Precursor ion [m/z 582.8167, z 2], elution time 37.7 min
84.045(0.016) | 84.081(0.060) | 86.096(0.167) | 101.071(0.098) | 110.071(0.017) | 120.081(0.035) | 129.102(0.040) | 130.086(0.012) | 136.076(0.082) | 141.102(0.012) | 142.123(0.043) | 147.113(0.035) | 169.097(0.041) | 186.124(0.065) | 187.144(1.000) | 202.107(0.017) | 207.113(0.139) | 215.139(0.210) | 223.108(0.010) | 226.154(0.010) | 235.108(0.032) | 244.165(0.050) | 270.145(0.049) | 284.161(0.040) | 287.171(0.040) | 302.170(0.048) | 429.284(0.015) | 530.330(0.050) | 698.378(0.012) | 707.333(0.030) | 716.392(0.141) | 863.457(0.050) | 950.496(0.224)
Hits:
1) TISFGETK[Carbamidomethyl]PK (90%)
PTMs: carbamidomethylation on K8; Chemical formula: C52H85N13O17; Mass error: +0.2 ppm; Share of listed intensity explained: 84%; Bond coverage: 7 of 9; Neutral mass: 1163.619 Da; Order not fixed by the main ion series: T1-I2, G5-E6
Peak assignments: 84.045 (imm. E-H2O), 84.081 (imm. K-NH3), 86.096 (imm. L/I), 120.081 (imm. F), 129.102 (y1-H2O+), 130.086 (y1-NH3+), 147.113 (y1+), 187.144 (a2+), 207.113 (int(SF-CO)), 215.139 (b2+), 226.154 (y2-H2O+), 235.108 (int(SF)), 244.165 (y2+), 284.161 (b3-H2O+), 287.171 (int(TK[Carbamidomethyl])), 302.170 (b3+), 429.284 (y3+), 530.330 (y4+), 698.378 (y6-H2O+), 716.392 (y6+), 863.457 (y7+), 950.496 (y8+)

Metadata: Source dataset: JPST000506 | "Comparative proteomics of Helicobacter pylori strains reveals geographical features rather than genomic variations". Experimental condition: organism: Helicobacter pylori. Proteolysis: trypsin.